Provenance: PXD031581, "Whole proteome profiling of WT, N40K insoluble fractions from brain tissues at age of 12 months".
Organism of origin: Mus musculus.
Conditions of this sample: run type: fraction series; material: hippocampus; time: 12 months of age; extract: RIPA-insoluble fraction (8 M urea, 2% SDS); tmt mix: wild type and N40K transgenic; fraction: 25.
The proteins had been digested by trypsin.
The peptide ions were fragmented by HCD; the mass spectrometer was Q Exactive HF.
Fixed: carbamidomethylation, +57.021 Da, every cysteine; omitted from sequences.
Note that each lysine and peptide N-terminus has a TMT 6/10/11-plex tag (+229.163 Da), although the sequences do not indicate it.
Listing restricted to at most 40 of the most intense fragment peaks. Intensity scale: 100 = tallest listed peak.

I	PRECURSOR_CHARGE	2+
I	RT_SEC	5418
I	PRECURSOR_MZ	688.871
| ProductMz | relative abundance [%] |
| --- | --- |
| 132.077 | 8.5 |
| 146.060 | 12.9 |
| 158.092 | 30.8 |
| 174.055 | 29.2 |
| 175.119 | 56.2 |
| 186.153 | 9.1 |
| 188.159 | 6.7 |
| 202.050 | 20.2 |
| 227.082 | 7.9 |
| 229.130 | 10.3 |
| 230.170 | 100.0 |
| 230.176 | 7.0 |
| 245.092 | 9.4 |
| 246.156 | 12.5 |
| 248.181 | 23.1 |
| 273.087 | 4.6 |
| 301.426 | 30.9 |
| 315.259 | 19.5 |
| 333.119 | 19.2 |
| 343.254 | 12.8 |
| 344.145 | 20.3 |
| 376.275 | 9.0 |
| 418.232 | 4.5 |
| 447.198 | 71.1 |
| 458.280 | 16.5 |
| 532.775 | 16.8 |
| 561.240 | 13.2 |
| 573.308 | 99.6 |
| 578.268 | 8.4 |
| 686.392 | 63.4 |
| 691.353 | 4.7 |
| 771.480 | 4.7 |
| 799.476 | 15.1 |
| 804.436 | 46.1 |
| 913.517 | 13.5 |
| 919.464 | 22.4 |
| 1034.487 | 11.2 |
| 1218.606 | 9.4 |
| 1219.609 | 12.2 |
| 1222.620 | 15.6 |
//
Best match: LDDLINW[+31.9898]AR, 0.90
Modified residues: dioxidation on W7 | Elemental formula: C58[13C]4H98N15[15N]O19 | Monoisotopic mass: 1375.7299 Da | Bonds covered: 8 of 8 | Measured neutral mass: 1375.727 Da | Residues the ladder does not order: none
Matched peaks: 158.092: y1-NH3 | 175.119: y1 | 229.130: y2-NH3 | 230.170: cleaved tag | 246.156: y2 | 315.259: a1 | 333.119: int NW[+31.9898] | 343.254: b1 | 344.145: int DDL | 447.198: y3-NH3 | 458.280: b2 | 561.240: y4-NH3 | 573.308: b3 | 578.268: y4 | 686.392: b4 | 691.353: y5 | 771.480: a5 | 799.476: b5 | 804.436: y6 | 913.517: b6 | 919.464: y7 | 1034.487: y8